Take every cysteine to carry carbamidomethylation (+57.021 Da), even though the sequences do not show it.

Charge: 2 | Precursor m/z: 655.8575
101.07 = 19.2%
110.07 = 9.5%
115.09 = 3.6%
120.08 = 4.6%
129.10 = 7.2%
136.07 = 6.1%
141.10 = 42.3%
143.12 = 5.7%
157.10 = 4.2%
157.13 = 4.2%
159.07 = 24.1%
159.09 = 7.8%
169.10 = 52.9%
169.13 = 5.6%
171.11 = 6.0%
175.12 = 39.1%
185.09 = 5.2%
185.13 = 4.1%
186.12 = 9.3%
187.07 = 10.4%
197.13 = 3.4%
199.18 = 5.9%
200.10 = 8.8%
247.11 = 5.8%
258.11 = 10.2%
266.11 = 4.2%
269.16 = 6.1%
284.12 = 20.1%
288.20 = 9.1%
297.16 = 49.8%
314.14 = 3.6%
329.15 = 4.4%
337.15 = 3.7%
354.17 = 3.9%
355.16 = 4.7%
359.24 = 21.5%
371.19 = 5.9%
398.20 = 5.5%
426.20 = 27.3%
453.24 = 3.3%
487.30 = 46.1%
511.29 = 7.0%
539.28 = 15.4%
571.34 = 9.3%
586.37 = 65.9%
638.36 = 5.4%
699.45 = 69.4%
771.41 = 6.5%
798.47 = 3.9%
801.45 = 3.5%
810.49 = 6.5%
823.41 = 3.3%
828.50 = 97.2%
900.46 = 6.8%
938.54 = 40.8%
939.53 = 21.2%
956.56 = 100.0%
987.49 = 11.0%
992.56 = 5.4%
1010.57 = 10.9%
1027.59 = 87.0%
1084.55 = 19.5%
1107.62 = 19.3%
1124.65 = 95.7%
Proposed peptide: DAPAQELVQAIR (very high)
Elemental formula: C56H95N17O19
Theoretical neutral mass: 1309.6990 Da
Precursor error: +1.1 ppm
Explained intensity: 85%
Bond coverage: 10 of 11
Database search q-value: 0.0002
From protein: Transcriptional regulatory protein LiaR (liaR12, A0ABY3Z9Q3)
Taxon: Streptomyces rimosus
Neutral mass: 1309.700 Da
Peaks accounted for: 175.12 y1, 288.20 y2, 359.24 y3, 487.30 y4, 586.37 y5, 699.45 y6, 828.50 y7, 956.56 y8, 1027.59 y9, 1124.65 y10, 187.07 b2, 284.12 b3, 355.16 b4, 810.49 y7-18, 938.54 y8-18, 939.53 y8-17, 1010.57 y9-17, 1107.62 y10-17, 266.11 b3-18, 337.15 b4-18, 159.07 a2, 141.10 internal-AP-28, 157.13 internal-AI-28, 169.10 internal-AP, 185.13 internal-AI, 200.10 internal-AQ, 258.11 internal-QE, 297.16 internal-PAQ, 329.15 internal-AQE, 371.19 internal-QEL, 426.20 internal-PAQE, 539.28 internal-PAQEL, 638.36 internal-PAQELV, 101.07 imm Q

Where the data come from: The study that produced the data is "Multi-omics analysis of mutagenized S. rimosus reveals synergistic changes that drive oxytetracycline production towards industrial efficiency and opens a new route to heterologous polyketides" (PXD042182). The analysed material came from Streptomyces rimosus subsp. rimosus. Sample details: material: cells. Proteolysis: trypsin. Acquisition was done on Q Exactive HF. Fragment m/z values are singly charged equivalents where a charge could be assigned, and as recorded otherwise.